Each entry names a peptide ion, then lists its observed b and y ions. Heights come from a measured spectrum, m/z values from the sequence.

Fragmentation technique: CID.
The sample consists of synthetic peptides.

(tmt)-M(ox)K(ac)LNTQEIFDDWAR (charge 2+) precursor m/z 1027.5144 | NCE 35
<peaks>
  (377.206, 4) b_1
  (432.235, 100) y_3
  (461.725, 1) y_7^2
  (547.262, 100) y_4
  (566.797, 5) b_7^2
  (640.799, 1) y_10^2
  (660.395, 10) b_3
  (662.289, 12) y_5
  (754.387, 1) b_10^2
  (774.438, 9) b_4
  (809.358, 29) y_6
  (811.900, 11) b_11^2
  (839.415, 4) y_13^2
  (875.486, 9) b_5
  (904.940, 8) b_12^2
  (922.442, 40) y_7
  (940.458, 6) b_13^2
  (1003.544, 9) b_6
  (1051.484, 16) y_8
  (1132.587, 21) b_7
  (1179.543, 13) y_9
  (1245.671, 17) b_8
  (1280.591, 20) y_10
  (1392.740, 6) b_9
  (1394.634, 36) y_11
  (1507.718, 54) y_12
  (1622.793, 36) b_11
  (1677.823, 18) y_13
  (1808.873, 2) b_12
  (1879.910, 5) b_13
</peaks>

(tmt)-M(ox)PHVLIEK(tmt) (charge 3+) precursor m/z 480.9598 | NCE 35
<peaks>
  (306.162, 57) b_3^2
  (309.705, 10) y_3^2
  (355.696, 100) b_4^2
  (366.247, 4) y_4^2
  (376.276, 24) y_1
  (377.206, 7) b_1
  (412.239, 64) b_5^2
  (415.781, 3) y_5^2
  (468.781, 21) b_6^2
  (505.318, 63) y_2
  (533.302, 19) b_7^2
  (611.317, 23) b_3
  (618.402, 68) y_3
  (710.386, 5) b_4
  (731.486, 55) y_4
  (823.470, 1) b_5
  (830.555, 5) y_5
</peaks>

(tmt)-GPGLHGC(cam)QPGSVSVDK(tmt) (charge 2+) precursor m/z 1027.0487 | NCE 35
<peaks>
  (376.276, 85) y_1
  (441.266, 11) b_3
  (491.303, 20) y_2
  (518.763, 2) b_8^2
  (554.350, 28) b_4
  (573.322, 2) y_9^2
  (590.371, 7) y_3
  (677.403, 39) y_4
  (691.409, 43) b_5
  (732.367, 4) b_13^2
  (748.430, 13) b_6
  (750.377, 17) y_12^2
  (776.472, 13) y_5
  (806.919, 2) y_13^2
  (839.414, 9) b_15^2
  (863.504, 9) y_6
  (883.956, 61) y_15^2
  (908.461, 17) b_7
  (920.525, 9) y_7
  (1017.578, 63) y_8
  (1036.520, 41) b_8
  (1133.572, 4) b_9
  (1145.636, 7) y_9
  (1190.594, 7) b_10
  (1277.626, 9) b_11
  (1305.667, 11) y_10
  (1362.688, 57) y_11
  (1376.694, 22) b_12
  (1463.726, 7) b_13
  (1499.747, 24) y_12
  (1562.795, 13) b_14
  (1612.831, 4) y_13
  (1677.822, 100) b_15
  (1766.906, 4) y_15
</peaks>

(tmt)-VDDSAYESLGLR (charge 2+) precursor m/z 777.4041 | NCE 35
<peaks>
  (329.239, 8) b_1
  (345.224, 3) y_3
  (444.266, 32) b_2
  (458.309, 2) y_4
  (545.341, 36) y_5
  (559.292, 86) b_3
  (646.325, 6) b_4
  (674.383, 5) y_6
  (717.362, 16) b_5
  (837.446, 7) y_7
  (880.425, 14) b_6
  (908.484, 6) y_8
  (995.516, 100) y_9
  (1009.468, 34) b_7
  (1096.500, 11) b_8
  (1110.543, 37) y_10
  (1209.584, 5) b_9
  (1225.570, 21) y_11
  (1266.605, 11) b_10
  (1379.689, 8) b_11
</peaks>

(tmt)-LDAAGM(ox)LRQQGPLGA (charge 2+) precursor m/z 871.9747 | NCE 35
<peaks>
  (343.254, 13) b_1
  (357.213, 4) y_4
  (414.235, 8) y_5
  (458.281, 100) b_2
  (470.272, 1) y_9^2
  (529.318, 18) b_3
  (537.302, 2) b_8^2
  (542.293, 6) y_6
  (543.790, 2) y_10^2
  (572.301, 4) y_11^2
  (600.355, 21) b_4
  (601.332, 6) b_9^2
  (657.377, 11) b_5
  (665.361, 14) b_10^2
  (670.352, 13) y_7
  (693.872, 11) b_11^2
  (700.851, 2) y_14^2
  (742.398, 10) b_12^2
  (798.940, 45) b_13^2
  (804.412, 20) b_6
  (826.453, 17) y_8
  (827.451, 40) b_14^2
  (917.496, 6) b_7
  (939.537, 12) y_9
  (1073.598, 6) b_8
  (1086.572, 3) y_10
  (1143.594, 13) y_11
  (1201.656, 4) b_9
  (1214.631, 8) y_12
  (1285.668, 46) y_13
  (1329.715, 5) b_10
  (1386.736, 3) b_11
  (1400.695, 9) y_14
</peaks>

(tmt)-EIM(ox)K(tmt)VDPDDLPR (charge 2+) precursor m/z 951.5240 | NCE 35
<peaks>
  (359.213, 5) b_1
  (385.256, 22) y_3
  (472.297, 6) b_2
  (500.283, 18) y_4
  (595.846, 1) b_6^2
  (644.373, 34) b_7^2
  (701.886, 2) b_8^2
  (712.362, 100) y_6
  (759.400, 2) b_9^2
  (772.421, 4) y_11^2
  (827.389, 2) y_7
  (864.468, 2) b_11^2
  (1075.659, 5) b_5
  (1190.686, 62) b_6
  (1402.765, 9) b_8
  (1517.792, 12) b_9
</peaks>

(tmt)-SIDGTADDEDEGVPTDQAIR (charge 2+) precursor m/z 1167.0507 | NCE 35
<peaks>
  (359.240, 1) y_3
  (430.286, 5) b_2
  (487.299, 52) y_4
  (545.313, 100) b_3
  (602.326, 8) y_5
  (703.373, 6) y_6
  (774.419, 8) b_6
  (800.426, 75) y_7
  (889.446, 55) b_7
  (899.495, 5) y_8
  (956.516, 37) y_9
  (1004.473, 52) b_8
  (1085.559, 65) y_10
  (1133.516, 8) b_9
  (1200.585, 11) y_11
  (1248.543, 62) b_10
  (1329.628, 50) y_12
  (1377.586, 21) b_11
  (1434.607, 11) b_12
  (1444.655, 48) y_13
  (1533.675, 67) b_13
  (1559.682, 9) y_14
  (1630.728, 9) b_14
  (1731.776, 5) b_15
  (1788.788, 83) y_17
  (1846.803, 38) b_16
  (1903.815, 6) y_18
  (1974.861, 2) b_17
</peaks>

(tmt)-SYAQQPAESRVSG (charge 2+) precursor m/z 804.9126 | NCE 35
<peaks>
  (262.140, 2) y_3
  (317.202, 19) b_1
  (401.706, 4) y_8^2
  (418.241, 4) y_4
  (480.266, 32) b_2
  (505.273, 100) y_5
  (551.303, 34) b_3
  (565.283, 1) y_11^2
  (634.315, 14) y_6
  (646.815, 3) y_12^2
  (674.346, 70) b_10^2
  (679.361, 67) b_4
  (705.353, 13) y_7
  (723.881, 21) b_11^2
  (767.397, 53) b_12^2
  (807.420, 27) b_5
  (904.473, 3) b_6
  (930.464, 17) y_9
  (975.510, 21) b_7
  (1058.522, 20) y_10
  (1104.552, 60) b_8
  (1129.560, 28) y_11
  (1191.584, 2) b_9
  (1292.623, 19) y_12
</peaks>

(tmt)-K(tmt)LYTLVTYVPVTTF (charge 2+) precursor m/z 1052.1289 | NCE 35
<peaks>
  (368.182, 1) y_3
  (564.303, 27) y_5
  (587.428, 1) b_1
  (639.415, 24) b_7^2
  (663.371, 5) y_6
  (720.947, 38) b_8^2
  (770.481, 100) b_9^2
  (819.008, 2) b_10^2
  (863.576, 2) b_3
  (868.542, 8) b_11^2
  (919.066, 6) b_12^2
  (964.623, 2) b_4
  (969.589, 2) b_13^2
  (1077.707, 4) b_5
  (1176.776, 12) b_6
  (1277.823, 7) b_7
  (1440.887, 10) b_8
  (1539.955, 72) b_9
  (1736.076, 2) b_11
</peaks>

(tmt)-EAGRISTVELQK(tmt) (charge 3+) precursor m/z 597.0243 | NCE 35
<peaks>
  (252.671, 1) y_2^2
  (309.213, 2) y_3^2
  (322.190, 16) b_4^2
  (359.213, 16) b_1
  (376.276, 45) y_1
  (378.732, 2) b_5^2
  (422.248, 5) b_6^2
  (430.250, 7) b_2
  (472.772, 13) b_7^2
  (473.792, 3) y_6^2
  (487.271, 26) b_3
  (504.334, 64) y_2
  (522.306, 18) b_8^2
  (586.827, 100) b_9^2
  (617.418, 68) y_3
  (643.372, 27) b_4
  (651.901, 7) y_9^2
  (680.411, 8) y_10^2
  (707.399, 38) b_11^2
  (715.930, 86) y_11^2
  (746.461, 39) y_4
  (756.457, 2) b_5
  (843.489, 1) b_6
  (845.529, 15) y_5
  (944.536, 2) b_7
  (946.577, 5) y_6
  (1033.609, 6) y_7
  (1043.605, 4) b_8
  (1146.693, 7) y_8
  (1172.647, 8) b_9
  (1285.731, 6) b_10
  (1413.790, 2) b_11
</peaks>

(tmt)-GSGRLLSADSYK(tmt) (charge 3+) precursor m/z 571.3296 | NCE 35
<peaks>
  (287.192, 1) b_1
  (294.177, 6) b_4^2
  (350.719, 2) b_5^2
  (371.203, 1) y_4^2
  (374.224, 1) b_2
  (376.276, 13) y_1
  (407.261, 2) b_6^2
  (431.245, 2) b_3
  (450.777, 4) b_7^2
  (486.295, 5) b_8^2
  (506.779, 1) y_7^2
  (539.339, 21) y_2
  (543.809, 100) b_9^2
  (587.346, 5) b_4
  (626.371, 73) y_3
  (668.857, 3) b_11^2
  (669.883, 4) y_10^2
  (700.430, 1) b_5
  (713.399, 3) y_11^2
  (741.398, 17) y_4
  (812.435, 6) y_5
  (813.514, 3) b_6
  (899.467, 6) y_6
  (900.546, 3) b_7
  (1012.551, 2) y_7
  (1086.610, 3) b_9
  (1125.635, 1) y_8
</peaks>

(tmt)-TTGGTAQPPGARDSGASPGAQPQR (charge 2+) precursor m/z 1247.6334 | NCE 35
<peaks>
  (400.230, 3) y_3
  (432.266, 2) b_2
  (489.287, 1) b_3
  (528.289, 2) y_4
  (546.308, 1) b_4
  (647.356, 7) b_5
  (656.347, 3) y_6
  (699.348, 1) y_14^2
  (718.393, 7) b_6
  (753.400, 14) y_7
  (824.911, 6) y_17^2
  (840.432, 6) y_8
  (846.452, 38) b_7
  (871.437, 1) b_17^2
  (888.940, 1) y_18^2
  (911.469, 1) y_9
  (924.459, 5) y_19^2
  (968.491, 8) y_10
  (974.983, 2) y_20^2
  (1032.004, 9) y_22^2
  (1048.022, 9) b_21^2
  (1055.523, 100) y_11
  (1082.528, 5) y_23^2
  (1160.578, 8) b_23^2
  (1168.616, 10) b_11
  (1170.550, 12) y_12
  (1324.717, 7) b_12
  (1397.688, 3) y_14
  (1439.744, 82) b_13
  (1454.709, 2) y_15
  (1526.776, 2) b_14
  (1551.762, 2) y_16
  (1583.797, 1) b_15
  (1648.815, 9) y_17
  (1654.835, 5) b_16
  (1741.867, 9) b_17
  (1776.874, 1) y_18
  (1895.941, 2) b_19
  (1966.978, 2) b_20
</peaks>

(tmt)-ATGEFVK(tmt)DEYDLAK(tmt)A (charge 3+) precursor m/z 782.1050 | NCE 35
<peaks>
  (301.207, 4) b_1
  (402.255, 2) b_2
  (447.313, 7) y_2
  (459.276, 2) b_3
  (518.350, 7) y_3
  (519.787, 2) y_7^2
  (588.319, 9) b_4
  (596.361, 7) b_7^2
  (631.434, 42) y_4
  (653.874, 47) b_8^2
  (718.395, 16) b_9^2
  (735.387, 6) b_5
  (746.461, 10) y_5
  (755.930, 6) y_9^2
  (799.927, 6) b_10^2
  (805.464, 4) y_10^2
  (834.456, 6) b_6
  (857.440, 100) b_11^2
  (878.998, 9) y_11^2
  (909.524, 12) y_6
  (913.982, 8) b_12^2
  (943.519, 2) y_12^2
  (949.501, 10) b_13^2
  (972.030, 9) y_13^2
  (1022.554, 20) y_14^2
  (1038.567, 22) y_7
  (1153.594, 7) y_8
  (1306.741, 2) b_8
  (1713.874, 1) b_11
</peaks>